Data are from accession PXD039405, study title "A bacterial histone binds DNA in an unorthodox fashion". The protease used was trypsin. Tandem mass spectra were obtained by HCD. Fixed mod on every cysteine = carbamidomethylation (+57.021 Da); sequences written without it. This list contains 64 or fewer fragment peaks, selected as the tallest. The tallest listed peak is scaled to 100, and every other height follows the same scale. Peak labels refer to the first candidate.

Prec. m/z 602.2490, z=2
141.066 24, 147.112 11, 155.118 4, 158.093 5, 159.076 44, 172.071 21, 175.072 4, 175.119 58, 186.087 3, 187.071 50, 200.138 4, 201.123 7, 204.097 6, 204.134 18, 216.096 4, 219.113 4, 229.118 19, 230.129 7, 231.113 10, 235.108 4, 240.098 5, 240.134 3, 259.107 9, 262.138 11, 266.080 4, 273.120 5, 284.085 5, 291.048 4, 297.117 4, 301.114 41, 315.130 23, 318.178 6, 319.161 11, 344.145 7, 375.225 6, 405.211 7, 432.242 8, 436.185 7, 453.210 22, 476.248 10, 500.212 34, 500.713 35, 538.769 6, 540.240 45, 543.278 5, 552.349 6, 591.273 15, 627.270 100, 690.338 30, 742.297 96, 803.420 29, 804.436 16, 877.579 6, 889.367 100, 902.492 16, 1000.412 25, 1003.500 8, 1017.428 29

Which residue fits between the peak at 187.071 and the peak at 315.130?
The residue matching the gap of 128.059 is glutamine (Q), residue mass 128.059.

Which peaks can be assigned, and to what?
175.119,y1
453.210,y3
540.240,y4
627.270,y5
742.297,y6
889.367,y7
1017.428,y8
187.071,b2
315.130,b3
158.093,y1-NH3
273.120,y2-NH3
436.185,y3-NH3
500.212,y8-H2O++
297.117,b3-H2O
159.076,a2
175.072,int(SS)
500.713,y8-H2O++ isotope

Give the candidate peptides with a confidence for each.
GEQFDSSYDR (99%)